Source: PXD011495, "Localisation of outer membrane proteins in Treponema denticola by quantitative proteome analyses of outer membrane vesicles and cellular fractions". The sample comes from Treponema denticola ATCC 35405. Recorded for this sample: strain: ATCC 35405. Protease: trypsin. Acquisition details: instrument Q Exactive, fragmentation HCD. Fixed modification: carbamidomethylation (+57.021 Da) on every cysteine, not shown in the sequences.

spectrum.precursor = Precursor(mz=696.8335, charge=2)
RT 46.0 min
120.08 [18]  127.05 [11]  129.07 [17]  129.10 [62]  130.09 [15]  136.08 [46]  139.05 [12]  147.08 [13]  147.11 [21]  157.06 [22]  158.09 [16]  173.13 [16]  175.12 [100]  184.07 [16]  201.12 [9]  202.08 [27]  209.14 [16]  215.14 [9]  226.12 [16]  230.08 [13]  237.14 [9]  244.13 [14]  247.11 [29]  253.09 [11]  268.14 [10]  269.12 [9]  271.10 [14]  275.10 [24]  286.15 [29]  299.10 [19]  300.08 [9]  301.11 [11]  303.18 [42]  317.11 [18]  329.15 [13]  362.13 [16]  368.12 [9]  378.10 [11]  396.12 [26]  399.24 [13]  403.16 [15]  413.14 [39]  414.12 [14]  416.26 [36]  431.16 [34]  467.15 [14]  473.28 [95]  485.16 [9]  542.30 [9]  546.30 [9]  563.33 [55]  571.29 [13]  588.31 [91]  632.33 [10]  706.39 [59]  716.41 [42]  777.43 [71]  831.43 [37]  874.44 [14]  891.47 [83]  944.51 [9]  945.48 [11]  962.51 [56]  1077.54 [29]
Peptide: GGSNDANAE(me)FLQR
Confidence: fairly confident, 90%
Not ruled out: -
PTMs: methylation on E9 | Molecular formula: C57H89N19O22 | Monoisotopic mass: 1391.6430 Da | Precursor mass error: +6.8 ppm | Share of listed intensity explained: 52% | Backbone bonds with an ion: 10 of 12 | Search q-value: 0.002 | Protein's organism: Treponema denticola | Order not shown by the fragments: G1-S3
Matched peaks:
| m/z | ion |
|---|---|
| 175.12 | y1 |
| 303.18 | y2 |
| 416.26 | y3 |
| 563.33 | y4 |
| 706.39 | y5 |
| 777.43 | y6 |
| 891.47 | y7 |
| 962.51 | y8 |
| 1077.54 | y9 |
| 202.08 | b3 |
| 431.16 | b5 |
| 158.09 | y1-NH3 |
| 286.15 | y2-NH3 |
| 399.24 | y3-NH3 |
| 546.30 | y4-NH3 |
| 874.44 | y7-NH3 |
| 945.48 | y8-NH3 |
| 184.07 | b3-H2O |
| 299.10 | b4-NH3 |
| 413.14 | b5-H2O |
| 414.12 | b5-NH3 |
| 485.16 | b6-NH3 |
| 403.16 | a5 |
| 230.08 | int ND |
| 301.11 | int NDA |
| 317.11 | int SND |
| 329.15 | int NAE(me) |
| 120.08 | imm. F |